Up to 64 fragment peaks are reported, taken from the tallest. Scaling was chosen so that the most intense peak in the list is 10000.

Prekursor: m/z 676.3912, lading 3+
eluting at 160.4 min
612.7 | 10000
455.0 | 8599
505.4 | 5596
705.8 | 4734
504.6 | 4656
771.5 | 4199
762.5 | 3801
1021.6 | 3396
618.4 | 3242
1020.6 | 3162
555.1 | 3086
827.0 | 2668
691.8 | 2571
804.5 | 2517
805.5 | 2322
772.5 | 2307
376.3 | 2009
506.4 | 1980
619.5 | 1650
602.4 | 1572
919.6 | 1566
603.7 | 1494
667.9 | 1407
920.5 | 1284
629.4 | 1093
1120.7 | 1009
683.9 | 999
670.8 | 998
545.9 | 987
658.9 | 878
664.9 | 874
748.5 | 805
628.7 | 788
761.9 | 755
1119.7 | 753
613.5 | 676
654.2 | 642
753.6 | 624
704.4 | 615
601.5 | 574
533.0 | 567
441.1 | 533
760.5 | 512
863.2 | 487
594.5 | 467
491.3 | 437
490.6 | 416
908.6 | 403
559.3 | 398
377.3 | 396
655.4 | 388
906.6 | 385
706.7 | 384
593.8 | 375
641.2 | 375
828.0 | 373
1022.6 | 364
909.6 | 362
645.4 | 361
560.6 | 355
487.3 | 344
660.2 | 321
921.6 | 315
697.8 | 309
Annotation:
  376.3 y1 +K[+229.1629]
  505.4 y2 +E
  618.4 y3 +I
  804.5 y4 +W
  919.6 y5 +D
  1020.6 y6 +T
  1119.7 y7 +V
  560.6 y7^2
  559.3 b3 +[+229.1629]-EVT
  771.5 b5 +LV
  908.6 b6 +H
  455.0 b6^2
  504.6 b7^2 +V
  555.1 b8^2 +T
  612.7 b9^2 +D
  705.8 b10^2 +W
  487.3 y2-18
  545.9 b8-18^2
  603.7 b9-18^2
  670.8 prec-18^3
  377.3 y1 M+1
  506.4 y2 M+1
  619.5 y3 M+1
  772.5 b5 M+1
Interpretation: [+229.1629]-EVTLVHVTDWIEK[+229.1629]
Probability: 99%
Not ruled out: -
Mods: a TMT 6/10/11-plex tag on the N-terminus and a TMT 6/10/11-plex tag on K13; Theoretical neutral mass: 2026.1505 Da; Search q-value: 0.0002; Protein match: Testis-expressed protein 2 (TEX2, Q8IWB9); Location: 1068-1080; Residues the ladder does not order: E1-T3, L4-V5

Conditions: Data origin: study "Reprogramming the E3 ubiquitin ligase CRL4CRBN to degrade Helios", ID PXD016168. Source organism: Homo sapiens. Conditions of this sample: run type: fraction series; strain: Jurkat; material: cells; health: T-cell acute lymphoblastic leukemia cell line; time: 4 hours; tmt channels: vehicle (DMSO) x3, ALV1 1 µM, ALV2 1 µM; fraction: 15. The protease here was trypsin. The measurements used Orbitrap Fusion Lumos as the mass spectrometer and CID for fragmentation. Fragment masses are of low resolution, good to about 0.5 m/z.